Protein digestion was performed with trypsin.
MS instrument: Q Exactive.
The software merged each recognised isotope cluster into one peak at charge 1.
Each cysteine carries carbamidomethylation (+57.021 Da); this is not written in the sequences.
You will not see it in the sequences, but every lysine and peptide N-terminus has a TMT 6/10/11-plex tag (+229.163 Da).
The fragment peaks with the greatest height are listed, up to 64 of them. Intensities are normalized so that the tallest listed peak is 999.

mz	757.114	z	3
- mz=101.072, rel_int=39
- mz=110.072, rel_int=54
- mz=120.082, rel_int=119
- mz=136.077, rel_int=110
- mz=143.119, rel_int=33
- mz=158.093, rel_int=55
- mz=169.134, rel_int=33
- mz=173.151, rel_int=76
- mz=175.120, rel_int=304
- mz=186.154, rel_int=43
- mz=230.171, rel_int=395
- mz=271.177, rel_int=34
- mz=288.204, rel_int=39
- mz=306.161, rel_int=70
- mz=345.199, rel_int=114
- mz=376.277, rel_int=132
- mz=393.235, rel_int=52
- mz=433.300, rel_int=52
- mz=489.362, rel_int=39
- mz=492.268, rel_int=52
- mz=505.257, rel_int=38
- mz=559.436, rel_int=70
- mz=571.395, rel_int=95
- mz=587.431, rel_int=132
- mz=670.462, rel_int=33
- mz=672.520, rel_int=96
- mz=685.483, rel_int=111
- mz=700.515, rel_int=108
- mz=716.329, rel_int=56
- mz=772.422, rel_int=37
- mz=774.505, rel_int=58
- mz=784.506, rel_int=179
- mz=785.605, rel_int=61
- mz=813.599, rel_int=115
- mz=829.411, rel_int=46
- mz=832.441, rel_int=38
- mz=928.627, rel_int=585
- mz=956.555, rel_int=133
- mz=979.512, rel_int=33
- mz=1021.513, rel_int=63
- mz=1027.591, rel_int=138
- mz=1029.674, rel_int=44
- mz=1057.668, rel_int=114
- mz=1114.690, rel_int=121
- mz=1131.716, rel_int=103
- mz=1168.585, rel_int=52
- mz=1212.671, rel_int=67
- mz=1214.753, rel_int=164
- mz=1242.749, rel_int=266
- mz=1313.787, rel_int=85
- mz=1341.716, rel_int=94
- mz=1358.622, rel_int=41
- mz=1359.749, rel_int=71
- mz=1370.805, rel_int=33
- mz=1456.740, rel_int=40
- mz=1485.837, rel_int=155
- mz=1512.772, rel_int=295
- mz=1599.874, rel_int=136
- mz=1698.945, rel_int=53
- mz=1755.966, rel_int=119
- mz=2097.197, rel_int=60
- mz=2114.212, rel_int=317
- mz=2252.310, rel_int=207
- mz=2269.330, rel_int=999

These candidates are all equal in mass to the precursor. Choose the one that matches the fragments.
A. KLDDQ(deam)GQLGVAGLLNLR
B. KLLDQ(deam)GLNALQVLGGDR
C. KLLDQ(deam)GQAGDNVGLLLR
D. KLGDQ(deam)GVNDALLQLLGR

Choose C, KLLDQ(deam)GQAGDNVGLLLR. In terms of matched b and y ions, the counts are 4 for A, 10 for B, 23 for C and 4 for D.

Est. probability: 0.99
Ion assignments:
immonium Q: 101.07
y(1)-NH3: 158.09
y(1): 175.12
tag ion: 230.17
y(2)-NH3: 271.18
y(2): 288.20
a(1): 559.44
y(5): 571.40
b(1): 587.43
y(6): 670.46
a(2): 672.52
b(2): 700.52
y(7): 784.51
a(3): 785.61
b(3): 813.60
b(4): 928.63
y(9): 956.56
y(10): 1027.59
a(5): 1029.67
b(5): 1057.67
b(6): 1114.69
y(12): 1212.67
a(7): 1214.75
b(7): 1242.75
b(8): 1313.79
y(13): 1341.72
b(9): 1370.81
y(14): 1456.74
b(10): 1485.84
b(11): 1599.87
b(12): 1698.95
b(13): 1755.97
precursor: 2269.33